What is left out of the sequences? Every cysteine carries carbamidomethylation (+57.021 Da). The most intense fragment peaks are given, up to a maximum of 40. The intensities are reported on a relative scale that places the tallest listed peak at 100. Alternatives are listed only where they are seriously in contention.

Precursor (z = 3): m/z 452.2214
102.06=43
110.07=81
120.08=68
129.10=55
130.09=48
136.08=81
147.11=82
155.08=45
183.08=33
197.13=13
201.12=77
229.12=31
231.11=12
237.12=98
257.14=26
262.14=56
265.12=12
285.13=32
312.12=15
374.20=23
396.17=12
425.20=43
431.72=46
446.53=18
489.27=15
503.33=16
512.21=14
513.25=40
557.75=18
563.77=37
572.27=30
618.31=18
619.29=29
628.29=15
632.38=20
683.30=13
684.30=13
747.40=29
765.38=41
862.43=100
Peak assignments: y1 +K = 147.11, y4 +SRI = 503.33, y6 +DE = 747.40, y6(2+) = 374.20, y7 +N(+0.98) = 862.43, y7(2+) = 431.72, y8(2+) +Y = 513.25, y9(2+) +T = 563.77, y10(2+) +E = 628.29, b2 +VE = 229.12, y1-H2O = 129.10, y1-NH3 = 130.09, y10-H2O(2+) = 619.29, a2 = 201.12, int(TY-CO) = 237.12, int(TY) = 265.12, imm E = 102.06, imm Y = 136.08
Best candidate: VETYN(+0.98)DESRIK
Match probability: 99%
PTMs: deamidation on N5
Monoisotopic mass: 1353.6412 Da
Error: +0.8 ppm
Bond coverage: 7 of 10
Source protein: Replication protein A 70 kDa DNA-binding subunit (RPA1, P27694)
Protein positions: 578-588
Species: Homo sapiens
Order taken from the database: D6-E7, S8-I10

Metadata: Species sampled: Homo sapiens. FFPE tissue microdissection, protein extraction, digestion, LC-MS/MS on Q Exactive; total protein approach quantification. The sample: material: colorectal tissue, microdissected cells (FFPE); clinical group: adenoma. The enzyme used for digestion was trypsin. Precursor fragmentation: HCD.